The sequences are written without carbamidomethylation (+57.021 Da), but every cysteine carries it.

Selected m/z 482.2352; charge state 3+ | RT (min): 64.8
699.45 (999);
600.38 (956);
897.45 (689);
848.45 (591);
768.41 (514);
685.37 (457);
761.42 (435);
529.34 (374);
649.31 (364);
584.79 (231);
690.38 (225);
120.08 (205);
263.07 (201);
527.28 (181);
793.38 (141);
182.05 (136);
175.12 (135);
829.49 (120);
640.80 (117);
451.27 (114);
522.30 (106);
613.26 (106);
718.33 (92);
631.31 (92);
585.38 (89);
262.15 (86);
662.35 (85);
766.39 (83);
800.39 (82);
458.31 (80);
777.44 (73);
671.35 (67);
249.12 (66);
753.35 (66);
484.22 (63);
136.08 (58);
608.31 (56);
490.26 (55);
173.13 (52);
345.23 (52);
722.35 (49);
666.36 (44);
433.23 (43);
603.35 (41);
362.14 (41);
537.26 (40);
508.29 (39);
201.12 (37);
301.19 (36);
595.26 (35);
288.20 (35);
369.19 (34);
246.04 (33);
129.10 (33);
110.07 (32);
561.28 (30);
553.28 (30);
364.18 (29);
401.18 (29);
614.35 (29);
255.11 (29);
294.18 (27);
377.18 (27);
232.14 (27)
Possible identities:
- FEDRPDYAYLR [very strong]
Precursor mass error: +3.8 ppm
Backbone bonds with an ion: 10 of 10
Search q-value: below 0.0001
Species: Toxoplasma gondii
Assignments: 120.08 is imm F | 136.08 is imm Y | 175.12 is y1+ | 249.12 is a2+ | 288.20 is y2+ | 369.19 is int DRP | 401.18 is int EDR | 451.27 is y3+ | 484.22 is int DRPD | 522.30 is y4+ | 527.28 is y8++ | 584.79 is y9++ | 640.80 is y10-NH3++ | 649.31 is y10++ | 685.37 is y5+ | 800.39 is y6+ | 897.45 is y7+
Looks chimeric with: DM(+15.99)VAAIIGR (2+), giving 232.14 is y2+ | 263.07 is b2+ | 345.23 is y3+ | 362.14 is b3+ | 458.31 is y4+ | 529.34 is y5+ | 600.38 is y6+ | 699.45 is y7+

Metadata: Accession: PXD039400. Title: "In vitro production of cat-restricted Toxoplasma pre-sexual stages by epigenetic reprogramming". Organisms in this study: Homo sapiens and Toxoplasma gondii RH. Conditions of this sample: strain: RH AP2XII-1 mAID / AP2XI-2 mAID; material: infected human foreskin fibroblast cells; genotype: AP2XII-1 and AP2XI-2 conditional double knockdown (auxin-inducible degron); treatment: indole-3-acetic acid (AP2 depletion); time: 48 h; medium: DMEM with 10% fetal bovine serum. The digestion used trypsin. Measurements were performed with Q Exactive HF as the instrument.